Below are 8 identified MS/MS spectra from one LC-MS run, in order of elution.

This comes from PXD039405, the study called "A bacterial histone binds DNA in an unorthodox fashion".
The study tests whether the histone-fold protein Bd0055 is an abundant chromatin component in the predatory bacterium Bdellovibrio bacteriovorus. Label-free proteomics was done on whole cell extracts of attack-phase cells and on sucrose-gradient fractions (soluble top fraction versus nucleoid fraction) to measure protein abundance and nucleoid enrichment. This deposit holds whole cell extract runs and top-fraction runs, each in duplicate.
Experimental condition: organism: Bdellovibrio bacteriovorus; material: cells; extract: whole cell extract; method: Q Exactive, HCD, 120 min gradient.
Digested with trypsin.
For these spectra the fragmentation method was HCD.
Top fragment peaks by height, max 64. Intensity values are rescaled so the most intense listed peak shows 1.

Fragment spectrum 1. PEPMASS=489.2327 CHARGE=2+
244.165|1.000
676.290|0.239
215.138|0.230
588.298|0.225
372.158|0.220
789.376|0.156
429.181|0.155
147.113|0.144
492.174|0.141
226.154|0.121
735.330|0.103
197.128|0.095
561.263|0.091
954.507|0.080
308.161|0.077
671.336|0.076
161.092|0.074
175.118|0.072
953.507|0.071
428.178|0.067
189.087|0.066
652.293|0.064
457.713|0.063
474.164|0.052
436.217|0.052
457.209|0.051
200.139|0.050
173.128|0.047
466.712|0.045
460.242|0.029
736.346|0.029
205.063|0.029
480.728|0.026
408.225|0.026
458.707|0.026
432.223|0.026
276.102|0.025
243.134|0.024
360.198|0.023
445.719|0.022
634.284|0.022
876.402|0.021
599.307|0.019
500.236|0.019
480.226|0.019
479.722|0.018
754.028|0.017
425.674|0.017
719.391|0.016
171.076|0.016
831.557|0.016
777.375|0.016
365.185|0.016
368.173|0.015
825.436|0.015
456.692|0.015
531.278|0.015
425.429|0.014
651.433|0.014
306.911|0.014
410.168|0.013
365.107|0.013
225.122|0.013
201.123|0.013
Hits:
* TSLDEQER 0.95
Modifications: none; Elemental formula: C38H64N12O18
Fragment annotation: 161.092: a2 | 171.076: b2-H2O | 175.118: y1 | 189.087: b2 | 432.223: y3 | 480.226: parent-H2O²⁺ | 561.263: y4 | 676.290: y5 | 789.376: y6 | 876.402: y7
Another precursor seems to contribute: EIM[Oxidation]GATDPK, charge 2, m/z 489.23; its peaks: 147.113: y1 | 243.134: b2 | 244.165: y2 | 460.242: y4 | 531.278: y5 | 588.298: y6 | 735.330: y7

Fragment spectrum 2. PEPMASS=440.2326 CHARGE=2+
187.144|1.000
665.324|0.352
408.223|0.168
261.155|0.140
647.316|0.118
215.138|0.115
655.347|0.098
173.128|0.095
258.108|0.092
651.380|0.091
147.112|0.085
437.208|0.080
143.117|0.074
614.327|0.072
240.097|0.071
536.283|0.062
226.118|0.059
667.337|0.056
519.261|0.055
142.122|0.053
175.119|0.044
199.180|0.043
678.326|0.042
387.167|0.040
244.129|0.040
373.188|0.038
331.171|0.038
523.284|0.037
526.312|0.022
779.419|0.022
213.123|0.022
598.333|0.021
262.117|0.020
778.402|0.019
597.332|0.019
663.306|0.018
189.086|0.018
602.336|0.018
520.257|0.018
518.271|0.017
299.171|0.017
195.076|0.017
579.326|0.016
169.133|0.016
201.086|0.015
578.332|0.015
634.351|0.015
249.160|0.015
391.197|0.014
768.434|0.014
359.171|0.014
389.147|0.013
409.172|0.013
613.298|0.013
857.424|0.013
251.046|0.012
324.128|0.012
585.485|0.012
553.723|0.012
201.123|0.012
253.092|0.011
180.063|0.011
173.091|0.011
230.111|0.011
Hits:
* TIEQFNK 0.99
Modifications: none; Elemental formula: C39H62N10O13
Fragment annotation: 147.112: y1 | 187.144: a2 | 215.138: b2 | 230.111: EQ-CO internal | 240.097: EQ-H2O internal | 244.129: y2-NH3 | 258.108: EQ internal | 261.155: y2 | 262.117: FN internal | 391.197: y3-NH3 | 408.223: y3 | 518.271: y4-H2O | 536.283: y4 | 647.316: y5-H2O | 665.324: y5 | 778.402: y6

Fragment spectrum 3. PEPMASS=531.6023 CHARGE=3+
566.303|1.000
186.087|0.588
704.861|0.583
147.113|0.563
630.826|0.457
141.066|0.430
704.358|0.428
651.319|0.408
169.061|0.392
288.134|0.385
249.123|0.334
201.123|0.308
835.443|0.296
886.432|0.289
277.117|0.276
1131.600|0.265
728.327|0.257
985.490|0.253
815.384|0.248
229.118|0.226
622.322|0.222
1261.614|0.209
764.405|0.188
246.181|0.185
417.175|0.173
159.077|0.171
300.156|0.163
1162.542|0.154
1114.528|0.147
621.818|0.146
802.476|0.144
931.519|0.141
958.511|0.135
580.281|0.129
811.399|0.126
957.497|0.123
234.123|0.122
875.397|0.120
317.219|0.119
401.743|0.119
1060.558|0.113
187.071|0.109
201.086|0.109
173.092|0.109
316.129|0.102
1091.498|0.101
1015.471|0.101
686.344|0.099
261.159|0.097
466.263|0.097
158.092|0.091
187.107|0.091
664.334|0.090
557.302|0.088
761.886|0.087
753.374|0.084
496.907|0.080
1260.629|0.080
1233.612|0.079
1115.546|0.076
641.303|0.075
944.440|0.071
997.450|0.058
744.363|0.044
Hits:
* ANFEAEESRLEAVK 0.99
Modifications: none; Elemental formula: C68H109N19O25
Fragment annotation: 147.113: y1 | 158.092: a2 | 169.061: b2-NH3 | 173.092: EA-CO internal | 186.087: b2 | 201.086: EA internal | 246.181: y2 | 249.123: FE-CO internal | 277.117: FE internal | 300.156: EAV internal | 316.129: b3-NH3 | 317.219: y3 | 401.743: y7²⁺ | 466.263: y8²⁺ | 557.302: y10-H2O²⁺ | 566.303: y10²⁺ | 621.818: y11-H2O²⁺ | 622.322: y11-H2O²⁺+i | 630.826: y11²⁺ | 704.358: y12²⁺ | 704.861: y12²⁺+i | 802.476: y7 | 931.519: y8 | 1060.558: y9 | 1131.600: y10

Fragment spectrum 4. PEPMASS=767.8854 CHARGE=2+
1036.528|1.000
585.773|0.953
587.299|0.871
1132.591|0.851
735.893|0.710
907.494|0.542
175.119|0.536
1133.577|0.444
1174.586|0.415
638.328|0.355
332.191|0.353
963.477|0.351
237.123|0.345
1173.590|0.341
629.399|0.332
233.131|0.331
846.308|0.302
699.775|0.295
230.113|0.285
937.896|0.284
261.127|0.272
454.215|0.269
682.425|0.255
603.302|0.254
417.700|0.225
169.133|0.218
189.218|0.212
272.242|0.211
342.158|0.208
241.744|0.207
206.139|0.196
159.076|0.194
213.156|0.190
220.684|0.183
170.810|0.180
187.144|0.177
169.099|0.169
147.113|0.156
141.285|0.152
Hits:
* M[Oxidation]LTHEYDLLIDR 0.99
Modifications: oxidation on M1; Elemental formula: C67H107N17O22S
Fragment annotation: 175.119: y1 | 233.131: a2 | 261.127: b2 | 587.299: y9²⁺ | 629.399: y5 | 907.494: y7 | 1036.528: y8 | 1173.590: y9 | 1174.586: y9+i

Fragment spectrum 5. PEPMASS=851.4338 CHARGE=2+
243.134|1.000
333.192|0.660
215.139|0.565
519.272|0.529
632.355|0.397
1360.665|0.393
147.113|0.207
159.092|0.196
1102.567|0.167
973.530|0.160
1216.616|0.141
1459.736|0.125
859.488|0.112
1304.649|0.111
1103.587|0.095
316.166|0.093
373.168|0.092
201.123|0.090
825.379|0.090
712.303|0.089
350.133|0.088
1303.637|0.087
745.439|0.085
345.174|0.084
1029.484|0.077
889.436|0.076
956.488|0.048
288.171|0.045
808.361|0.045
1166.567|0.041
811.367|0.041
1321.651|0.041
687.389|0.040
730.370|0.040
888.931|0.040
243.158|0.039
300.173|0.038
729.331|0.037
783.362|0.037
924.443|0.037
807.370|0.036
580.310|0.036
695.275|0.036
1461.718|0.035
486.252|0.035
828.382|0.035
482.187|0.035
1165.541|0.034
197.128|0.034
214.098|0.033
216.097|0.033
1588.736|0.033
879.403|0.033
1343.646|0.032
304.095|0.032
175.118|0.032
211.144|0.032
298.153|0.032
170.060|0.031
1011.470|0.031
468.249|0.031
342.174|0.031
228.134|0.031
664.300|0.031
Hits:
* LEVGSNENNILWWK 0.99
Modifications: none; Elemental formula: C78H116N20O23
Fragment annotation: 147.113: y1 | 159.092: immonium W | 215.139: a2 | 228.134: NI internal | 243.134: b2 | 300.173: LW internal | 316.166: y2-NH3 | 333.192: y2 | 342.174: NNI internal | 373.168: WW internal | 468.249: b5-H2O | 486.252: b5 | 519.272: y3 | 632.355: y4 | 730.370: y12²⁺ | 745.439: y5 | 825.379: b8-H2O | 859.488: y6 | 973.530: y7 | 1102.567: y8 | 1166.567: b11-NH3 | 1216.616: y9 | 1303.637: y10 | 1304.649: y10+i | 1343.646: y11-NH3 | 1360.665: y11 | 1459.736: y12

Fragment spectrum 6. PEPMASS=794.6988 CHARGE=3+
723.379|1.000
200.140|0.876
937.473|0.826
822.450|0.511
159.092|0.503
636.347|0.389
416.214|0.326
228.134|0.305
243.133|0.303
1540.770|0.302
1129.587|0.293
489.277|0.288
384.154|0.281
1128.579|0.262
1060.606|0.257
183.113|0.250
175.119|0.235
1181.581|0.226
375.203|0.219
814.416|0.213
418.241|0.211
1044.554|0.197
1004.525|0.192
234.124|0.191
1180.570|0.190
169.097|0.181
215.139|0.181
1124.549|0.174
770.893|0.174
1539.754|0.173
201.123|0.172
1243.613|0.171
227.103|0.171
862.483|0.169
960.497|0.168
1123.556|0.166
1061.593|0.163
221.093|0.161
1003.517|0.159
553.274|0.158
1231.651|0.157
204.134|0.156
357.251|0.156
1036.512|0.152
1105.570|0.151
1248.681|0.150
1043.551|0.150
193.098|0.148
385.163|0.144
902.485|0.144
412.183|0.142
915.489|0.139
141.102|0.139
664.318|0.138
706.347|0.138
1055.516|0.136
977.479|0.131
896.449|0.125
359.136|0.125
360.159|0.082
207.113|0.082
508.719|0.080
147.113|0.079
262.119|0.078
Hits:
* AYGTM[Oxidation]TSAAFGGAGWDVSFAATAR 0.90
Modifications: oxidation on M5; Elemental formula: C105H152N28O34S
Fragment annotation: 159.092: immonium W | 175.119: y1 | 207.113: a2 | 262.119: FGG internal | 359.136: GWD internal | 418.241: y4 | 489.277: y5 | 553.274: y10-H2O²⁺ | 636.347: y6 | 706.347: y7-NH3 | 723.379: y7 | 822.450: y8 | 937.473: y9 | 1123.556: y10 | 1124.549: y10+i | 1180.570: y11 | 1181.581: y11+i

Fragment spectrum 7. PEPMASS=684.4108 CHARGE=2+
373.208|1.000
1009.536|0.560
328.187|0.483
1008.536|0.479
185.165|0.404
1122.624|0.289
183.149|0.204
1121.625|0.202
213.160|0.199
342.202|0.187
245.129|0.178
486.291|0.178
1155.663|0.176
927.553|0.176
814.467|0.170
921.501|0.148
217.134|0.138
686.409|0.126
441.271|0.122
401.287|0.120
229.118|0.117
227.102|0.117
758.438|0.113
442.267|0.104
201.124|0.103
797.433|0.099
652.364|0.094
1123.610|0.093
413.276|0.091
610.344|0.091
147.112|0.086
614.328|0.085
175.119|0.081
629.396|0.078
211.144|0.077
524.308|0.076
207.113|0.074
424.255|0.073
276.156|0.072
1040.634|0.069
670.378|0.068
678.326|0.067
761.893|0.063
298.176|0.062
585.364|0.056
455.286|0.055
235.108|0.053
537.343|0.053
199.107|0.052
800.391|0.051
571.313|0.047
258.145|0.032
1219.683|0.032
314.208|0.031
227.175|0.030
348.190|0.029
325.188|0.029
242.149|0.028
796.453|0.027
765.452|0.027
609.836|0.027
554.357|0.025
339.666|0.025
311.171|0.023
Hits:
* VLDLLQTVIPEK 0.99
Modifications: none; Elemental formula: C63H110N14O19
Fragment annotation: 147.112: y1 | 183.149: IP-CO internal | 185.165: a2 | 199.107: PE-CO internal | 201.124: TV internal | 211.144: IP internal | 213.160: b2 | 227.102: PE internal | 227.175: LL internal | 229.118: LD internal | 242.149: LQ internal | 258.145: y2-H2O | 276.156: y2 | 314.208: TVI internal | 328.187: b3 | 342.202: LDL internal | 373.208: y3 | 413.276: a4 | 441.271: b4 | 442.267: LQTV internal | 455.286: LDLL internal | 486.291: y4 | 554.357: b5 | 585.364: y5 | 686.409: y6 | 765.452: b7-H2O | 796.453: y7-H2O | 814.467: y7 | 927.553: y8 | 1040.634: y9 | 1155.663: y10

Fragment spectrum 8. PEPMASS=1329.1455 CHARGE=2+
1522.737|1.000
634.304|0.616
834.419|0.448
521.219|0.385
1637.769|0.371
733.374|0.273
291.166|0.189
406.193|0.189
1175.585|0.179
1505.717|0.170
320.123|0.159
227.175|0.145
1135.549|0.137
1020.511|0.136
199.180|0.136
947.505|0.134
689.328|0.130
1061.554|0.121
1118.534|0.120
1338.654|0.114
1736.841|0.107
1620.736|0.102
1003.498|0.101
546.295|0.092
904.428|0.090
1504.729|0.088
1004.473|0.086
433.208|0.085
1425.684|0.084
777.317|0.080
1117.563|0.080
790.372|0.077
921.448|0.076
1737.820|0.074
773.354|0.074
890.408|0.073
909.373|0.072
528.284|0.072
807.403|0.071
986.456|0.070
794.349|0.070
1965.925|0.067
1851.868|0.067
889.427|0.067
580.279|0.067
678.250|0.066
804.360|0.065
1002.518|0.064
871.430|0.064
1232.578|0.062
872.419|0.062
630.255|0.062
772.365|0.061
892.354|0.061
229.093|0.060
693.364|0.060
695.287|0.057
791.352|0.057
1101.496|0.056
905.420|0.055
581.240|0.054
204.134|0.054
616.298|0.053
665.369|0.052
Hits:
* ILFGDFNNVDPSYNNLTVLDDSGK 0.99
Modifications: none; Elemental formula: C118H177N29O41
Fragment annotation: 199.180: a2 | 204.134: y2 | 227.175: b2 | 229.093: NN internal | 291.166: y3 | 320.123: FGD internal | 406.193: y4 | 433.208: LFGD internal | 521.219: y5 | 528.284: b5-H2O | 546.295: b5 | 616.298: y6-H2O | 634.304: y6 | 665.369: a6 | 689.328: PSYNNL internal | 693.364: b6 | 733.374: y7 | 790.372: b7-NH3 | 807.403: b7 | 834.419: y8 | 904.428: b8-NH3 | 921.448: b8 | 947.505: y9 | 1003.498: b9-NH3 | 1020.511: b9 | 1061.554: y10 | 1135.549: b10 | 1175.585: y11 | 1338.654: y12 | 1425.684: y13 | 1504.729: y14-H2O | 1505.717: y14-NH3 | 1522.737: y14 | 1620.736: y15-NH3 | 1637.769: y15 | 1736.841: y16